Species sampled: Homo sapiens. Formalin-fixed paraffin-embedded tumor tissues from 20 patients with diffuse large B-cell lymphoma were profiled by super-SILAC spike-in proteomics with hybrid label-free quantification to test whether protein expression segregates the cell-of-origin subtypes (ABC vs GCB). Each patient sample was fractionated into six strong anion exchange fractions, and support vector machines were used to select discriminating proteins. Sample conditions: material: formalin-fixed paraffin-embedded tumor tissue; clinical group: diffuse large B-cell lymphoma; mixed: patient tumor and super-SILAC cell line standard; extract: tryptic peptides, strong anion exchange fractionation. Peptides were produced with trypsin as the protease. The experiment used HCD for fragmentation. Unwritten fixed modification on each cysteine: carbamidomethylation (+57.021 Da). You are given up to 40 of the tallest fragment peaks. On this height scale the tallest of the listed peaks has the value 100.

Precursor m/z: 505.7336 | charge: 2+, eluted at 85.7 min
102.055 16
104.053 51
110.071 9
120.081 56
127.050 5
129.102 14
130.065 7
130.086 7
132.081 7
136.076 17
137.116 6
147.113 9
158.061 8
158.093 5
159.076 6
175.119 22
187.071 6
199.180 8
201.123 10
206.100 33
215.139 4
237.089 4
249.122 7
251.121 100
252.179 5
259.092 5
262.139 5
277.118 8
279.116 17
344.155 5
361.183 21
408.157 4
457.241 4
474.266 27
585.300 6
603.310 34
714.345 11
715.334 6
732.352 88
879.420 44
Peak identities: y1 +R (175.119), y3 +GQ(deam) (361.183), y4 +L (474.266), y5 +E (603.310), y6 +E (732.352), y7 +F (879.420), b2 +MF (279.116), b3 +E (408.157), y1-NH3 (158.093), y3-NH3 (344.155), y4-NH3 (457.241), y5-H2O (585.300), y6-H2O (714.345), a2 (251.121), int. GQ(deam)-CO (159.076), int. GQ(deam) (187.071), int. FE-CO (249.122), int. EE (259.092), int. FE (277.118), imm(E) (102.055), imm(M) (104.053), imm(F) (120.081)
Sequence: MFEELGQ(deam)R (confidence 99%)
Error: -1.2 ppm; Bond coverage: 6 of 7; Protein match: Heat shock protein 105 kDa (HSPH1, Q92598); Neutral mass: 1009.453 Da; Stretches of unproven order: G6-Q7